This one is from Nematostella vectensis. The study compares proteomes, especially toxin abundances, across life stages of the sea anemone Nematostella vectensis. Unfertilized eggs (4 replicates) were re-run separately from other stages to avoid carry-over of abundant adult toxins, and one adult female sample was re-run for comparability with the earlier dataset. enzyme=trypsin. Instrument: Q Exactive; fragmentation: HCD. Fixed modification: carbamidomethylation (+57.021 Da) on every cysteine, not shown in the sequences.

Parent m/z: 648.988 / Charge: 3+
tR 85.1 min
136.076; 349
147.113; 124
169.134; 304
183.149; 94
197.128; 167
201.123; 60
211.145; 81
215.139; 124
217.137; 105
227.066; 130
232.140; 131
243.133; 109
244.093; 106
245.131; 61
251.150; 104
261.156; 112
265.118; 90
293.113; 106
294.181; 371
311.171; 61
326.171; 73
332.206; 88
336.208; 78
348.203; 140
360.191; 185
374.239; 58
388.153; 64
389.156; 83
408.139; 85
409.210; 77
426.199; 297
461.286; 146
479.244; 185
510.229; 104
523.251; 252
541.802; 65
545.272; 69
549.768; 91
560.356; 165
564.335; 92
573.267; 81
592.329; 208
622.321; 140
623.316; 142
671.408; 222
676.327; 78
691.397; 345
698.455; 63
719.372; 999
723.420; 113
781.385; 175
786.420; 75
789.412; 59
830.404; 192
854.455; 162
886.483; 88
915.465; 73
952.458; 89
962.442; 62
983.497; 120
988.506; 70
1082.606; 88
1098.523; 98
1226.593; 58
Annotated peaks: 147.113 = y(1) +K, 294.181 = y(2) +F, 409.210 = y(3) +D, 523.251 = y(4) +N, 622.321 = y(5) +V, 719.372 = y(6) +P, 360.191 = y(6)^2+, 479.244 = b(4), 592.329 = b(5) +I, 691.397 = b(6) +V, 854.455 = b(7) +Y, 983.497 = b(8) +E, 1098.523 = b(9) +D, 549.768 = b(9)^2+, 1226.593 = b(10) +Q, 830.404 = y(7)-NH3, 564.335 = a(5), 169.134 = int. PV-CO, 183.149 = int. PI-CO, 197.128 = int. PV, 211.145 = int. PI, 244.093 = int. DQ, 251.150 = int. IH, 265.118 = int. YE-CO, 293.113 = int. YE, 311.171 = int. PVN, 348.203 = int. PIH, 408.139 = int. YED, 426.199 = int. PVND, 461.286 = int. PIHI, 560.356 = int. PIHIV, 573.267 = int. PVNDF, 723.420 = int. PIHIVY, 136.076 = imm(Y)
Best hit: MPIHIVYEDQPVNDFK 0.99
Matched intensity: 69% | Protein: Uncharacterized protein (NEMVEDRAFT_v1g201975, A7RTM3) | Position in protein: 87-102